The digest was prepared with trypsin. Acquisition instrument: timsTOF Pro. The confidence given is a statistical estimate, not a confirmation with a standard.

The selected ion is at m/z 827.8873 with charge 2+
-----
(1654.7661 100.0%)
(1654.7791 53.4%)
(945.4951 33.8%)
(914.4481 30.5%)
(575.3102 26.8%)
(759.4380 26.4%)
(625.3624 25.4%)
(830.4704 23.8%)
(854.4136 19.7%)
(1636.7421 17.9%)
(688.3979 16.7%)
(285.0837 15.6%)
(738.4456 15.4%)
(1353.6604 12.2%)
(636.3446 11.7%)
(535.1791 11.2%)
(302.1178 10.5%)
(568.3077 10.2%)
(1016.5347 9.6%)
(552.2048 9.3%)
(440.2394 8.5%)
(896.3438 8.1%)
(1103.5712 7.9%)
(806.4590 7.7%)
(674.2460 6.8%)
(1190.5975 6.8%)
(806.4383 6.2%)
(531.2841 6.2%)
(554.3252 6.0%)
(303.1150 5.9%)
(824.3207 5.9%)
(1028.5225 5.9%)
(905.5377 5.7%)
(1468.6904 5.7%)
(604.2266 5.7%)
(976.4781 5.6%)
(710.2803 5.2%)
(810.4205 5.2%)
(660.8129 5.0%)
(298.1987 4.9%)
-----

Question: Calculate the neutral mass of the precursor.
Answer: The value is 1653.760 Da, the product of (m/z − 1.00728) and 2.

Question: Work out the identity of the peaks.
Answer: 1654.77 (precursor); 945.50 (y9); 575.31 (y5); 759.44 (y7); 830.47 (y8); 688.40 (y6); 1353.66 (y13); 302.12 (b2); 1016.53 (y10); 552.20 (b4); 896.34 (b8); 1103.57 (y11); 1190.60 (y12); 1468.69 (y14); 710.28 (b6)

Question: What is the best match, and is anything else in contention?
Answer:
1. WDYSSADAALTDALR (high)

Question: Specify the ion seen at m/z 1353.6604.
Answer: m/z 1353.6604: y13, the last 13 residues (YSSADAALTDALR), charge 1+.

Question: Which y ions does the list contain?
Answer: y5, y6, y7, y8, y9, y10, y11, y12, y13 and y14.

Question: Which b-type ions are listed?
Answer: b2, b4, b6 and b8.